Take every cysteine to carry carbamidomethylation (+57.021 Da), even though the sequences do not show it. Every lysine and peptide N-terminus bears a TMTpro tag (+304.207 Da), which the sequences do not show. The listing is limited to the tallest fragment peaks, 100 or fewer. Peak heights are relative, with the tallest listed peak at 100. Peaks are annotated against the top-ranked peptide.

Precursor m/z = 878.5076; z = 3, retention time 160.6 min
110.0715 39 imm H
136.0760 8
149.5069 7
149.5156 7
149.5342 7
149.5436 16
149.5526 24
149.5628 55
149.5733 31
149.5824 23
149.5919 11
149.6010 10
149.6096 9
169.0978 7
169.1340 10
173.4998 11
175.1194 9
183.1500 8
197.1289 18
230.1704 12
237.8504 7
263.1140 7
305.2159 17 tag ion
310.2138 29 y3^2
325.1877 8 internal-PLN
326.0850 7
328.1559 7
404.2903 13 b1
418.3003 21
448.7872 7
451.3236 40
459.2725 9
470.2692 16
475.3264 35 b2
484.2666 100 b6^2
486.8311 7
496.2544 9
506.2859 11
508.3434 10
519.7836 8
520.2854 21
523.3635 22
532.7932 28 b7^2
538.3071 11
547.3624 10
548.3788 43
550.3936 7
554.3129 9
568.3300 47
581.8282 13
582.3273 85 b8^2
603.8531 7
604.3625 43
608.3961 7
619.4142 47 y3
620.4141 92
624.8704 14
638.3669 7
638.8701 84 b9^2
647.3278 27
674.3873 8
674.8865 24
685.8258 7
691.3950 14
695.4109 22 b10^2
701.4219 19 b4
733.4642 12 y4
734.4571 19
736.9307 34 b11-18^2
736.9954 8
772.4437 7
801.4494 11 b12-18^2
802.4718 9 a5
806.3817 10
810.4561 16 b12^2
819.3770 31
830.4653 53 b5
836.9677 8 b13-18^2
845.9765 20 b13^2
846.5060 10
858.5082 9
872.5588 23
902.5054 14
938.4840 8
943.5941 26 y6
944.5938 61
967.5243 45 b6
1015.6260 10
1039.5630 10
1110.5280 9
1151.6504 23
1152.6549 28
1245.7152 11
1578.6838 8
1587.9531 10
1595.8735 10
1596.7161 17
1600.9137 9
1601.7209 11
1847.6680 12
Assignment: VAPEEHPVLLTEAPLNPKA (98%)
Elemental formula: C108[13C]14H199N25[15N]4O34
Theoretical neutral mass: 2632.5085 Da
Precursor mass error: -2.9 ppm
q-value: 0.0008
Stretches of unproven order: P3-E4, T11-E12, P14-L15, P17-A19

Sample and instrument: Sample organism: Mus musculus. Protein digestion was performed with trypsin. The peptide ions were fragmented by HCD; the mass spectrometer was Orbitrap Fusion.